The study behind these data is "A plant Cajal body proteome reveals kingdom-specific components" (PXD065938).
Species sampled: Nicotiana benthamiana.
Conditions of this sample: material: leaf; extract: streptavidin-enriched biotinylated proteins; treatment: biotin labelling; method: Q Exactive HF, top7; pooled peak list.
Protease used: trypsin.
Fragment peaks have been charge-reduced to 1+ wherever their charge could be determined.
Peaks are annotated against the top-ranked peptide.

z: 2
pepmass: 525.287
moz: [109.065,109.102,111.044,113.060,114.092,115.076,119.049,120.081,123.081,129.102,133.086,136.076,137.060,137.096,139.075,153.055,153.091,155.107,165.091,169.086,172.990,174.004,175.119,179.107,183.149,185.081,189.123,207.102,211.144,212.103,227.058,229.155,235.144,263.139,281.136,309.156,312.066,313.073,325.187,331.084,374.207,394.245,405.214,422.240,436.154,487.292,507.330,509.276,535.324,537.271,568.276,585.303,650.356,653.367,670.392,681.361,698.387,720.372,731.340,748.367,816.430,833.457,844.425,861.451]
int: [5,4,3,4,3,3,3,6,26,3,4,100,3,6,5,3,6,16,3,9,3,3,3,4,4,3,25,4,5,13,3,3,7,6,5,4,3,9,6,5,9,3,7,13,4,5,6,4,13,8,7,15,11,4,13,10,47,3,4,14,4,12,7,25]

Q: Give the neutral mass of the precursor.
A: The calculation (m/z − 1.00728) × 2 returns 1048.559 Da.

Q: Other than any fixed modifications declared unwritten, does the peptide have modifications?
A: No.

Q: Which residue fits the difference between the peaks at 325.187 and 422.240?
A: Measured gap 97.053 versus residue mass 97.053: a match to proline (P).

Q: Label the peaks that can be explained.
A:
189.12	y2
211.14	b2
325.19	b3
422.24	b4
535.32	b5
698.39	b6
861.45	b7
405.21	b4-NH3
681.36	b6-NH3
844.43	b7-NH3
183.15	a2
394.25	a4
507.33	a5
670.39	a6
833.46	a7
212.10	internal PN
235.14	internal YV-CO
263.14	internal YV
309.16	internal PNP
374.21	internal PLY
537.27	internal PLYY
585.30	internal PNPLY
748.37	internal PNPLYY
136.08	Imm-Y

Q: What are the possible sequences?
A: LPNPLYYVA - 99%

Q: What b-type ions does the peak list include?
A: b2, b3, b4, b5, b6 and b7.

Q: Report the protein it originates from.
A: Acid phosphatase 1-like (LOC104224048, A0A1U7W5M1, Nicotiana sylvestris), residues 248 to 256 (not unique: other genes encoding it, 3).

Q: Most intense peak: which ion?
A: The signal at m/z 136.076 is annotated Imm-Y: the immonium ion of tyrosine.